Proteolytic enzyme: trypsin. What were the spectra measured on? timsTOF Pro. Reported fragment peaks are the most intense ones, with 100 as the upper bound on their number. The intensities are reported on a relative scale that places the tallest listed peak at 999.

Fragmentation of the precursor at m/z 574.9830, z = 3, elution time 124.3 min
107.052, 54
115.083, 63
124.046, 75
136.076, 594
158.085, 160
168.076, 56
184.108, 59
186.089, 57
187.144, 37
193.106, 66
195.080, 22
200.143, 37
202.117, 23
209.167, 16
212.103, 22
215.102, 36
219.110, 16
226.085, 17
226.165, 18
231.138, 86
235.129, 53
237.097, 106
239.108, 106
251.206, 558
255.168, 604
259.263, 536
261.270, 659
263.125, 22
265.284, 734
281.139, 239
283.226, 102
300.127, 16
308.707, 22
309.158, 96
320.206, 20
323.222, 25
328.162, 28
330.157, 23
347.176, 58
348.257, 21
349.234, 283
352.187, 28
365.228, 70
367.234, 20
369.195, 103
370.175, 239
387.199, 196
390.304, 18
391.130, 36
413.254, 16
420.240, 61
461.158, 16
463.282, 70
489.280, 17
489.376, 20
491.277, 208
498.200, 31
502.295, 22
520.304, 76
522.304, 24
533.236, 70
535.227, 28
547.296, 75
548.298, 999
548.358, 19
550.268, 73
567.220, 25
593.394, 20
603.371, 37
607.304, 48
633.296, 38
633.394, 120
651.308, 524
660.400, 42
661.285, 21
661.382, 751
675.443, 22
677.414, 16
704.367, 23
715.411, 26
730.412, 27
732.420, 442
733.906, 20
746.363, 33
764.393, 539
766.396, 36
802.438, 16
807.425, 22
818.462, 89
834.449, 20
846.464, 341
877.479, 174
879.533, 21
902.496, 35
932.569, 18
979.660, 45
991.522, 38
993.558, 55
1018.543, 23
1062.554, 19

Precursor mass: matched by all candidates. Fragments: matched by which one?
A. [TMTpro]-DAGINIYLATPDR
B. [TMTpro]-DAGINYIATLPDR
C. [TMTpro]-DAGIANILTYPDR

Answer: C ([TMTpro]-DAGIANILTYPDR).

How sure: 0.99
Peaks accounted for: 136.076 = imm(Y), 186.089 = internal AN, 370.175 = y_3-NH3, 387.199 = y_3, 420.240 = b_1, 463.282 = a_2, 491.277 = b_2, 520.304 = a_3, 533.236 = y_4-NH3, 548.298 = b_3, 550.268 = y_4, 633.296 = y_5-H2O, 651.308 = y_5, 661.382 = b_4, 732.420 = b_5, 764.393 = y_6, 818.462 = a_6, 846.464 = b_6, 877.479 = y_7, 991.522 = y_8, 1062.554 = y_9